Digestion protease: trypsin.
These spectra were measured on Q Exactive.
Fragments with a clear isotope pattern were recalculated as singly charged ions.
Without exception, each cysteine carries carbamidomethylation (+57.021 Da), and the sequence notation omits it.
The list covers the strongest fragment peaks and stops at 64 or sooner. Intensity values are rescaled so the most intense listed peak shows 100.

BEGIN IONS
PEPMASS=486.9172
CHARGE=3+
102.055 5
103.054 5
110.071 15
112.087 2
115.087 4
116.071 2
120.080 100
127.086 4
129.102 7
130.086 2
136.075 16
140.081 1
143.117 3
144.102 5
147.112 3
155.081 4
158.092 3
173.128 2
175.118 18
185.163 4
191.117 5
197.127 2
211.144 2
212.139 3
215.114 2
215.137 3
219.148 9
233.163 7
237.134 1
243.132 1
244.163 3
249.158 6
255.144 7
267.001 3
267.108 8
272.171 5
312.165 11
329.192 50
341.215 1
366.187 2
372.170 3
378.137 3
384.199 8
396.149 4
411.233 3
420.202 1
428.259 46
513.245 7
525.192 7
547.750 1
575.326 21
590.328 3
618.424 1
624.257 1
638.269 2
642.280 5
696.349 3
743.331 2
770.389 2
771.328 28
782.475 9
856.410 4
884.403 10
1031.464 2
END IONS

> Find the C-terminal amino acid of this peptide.
It is arginine (R).

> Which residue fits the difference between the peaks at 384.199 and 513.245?
Gap 129.046: glutamate (E), residue mass 129.043.

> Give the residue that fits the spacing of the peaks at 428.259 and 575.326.
gap=147.067; residue=phenylalanine (F); residue mass=147.068

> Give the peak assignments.
mz,ion
120.080,F immonium
329.192,y3
428.259,y4
771.328,b6
575.326,y5
175.118,y1
110.071,H immonium
312.165,y3-NH3
884.403,b7
219.148,a2
267.108,HE internal
384.199,b3
255.144,y2-NH3
513.245,b4
525.192,HEEE internal
272.171,y2
642.280,b5
102.055,E immonium
396.149,HEE internal
856.410,a7
127.086,GP-CO internal
155.081,GP internal
215.137,EL-CO internal
411.233,y4-NH3
378.137,HEE-H2O internal
158.092,y1-NH3
366.187,b3-H2O
1031.464,b8
112.087,R-NH3 immonium
743.331,a6
243.132,EL internal
237.134,VH internal

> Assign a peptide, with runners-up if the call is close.
FVHEEELFVGPR (99%)

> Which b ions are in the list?
b3, b4, b5, b6, b7 and b8.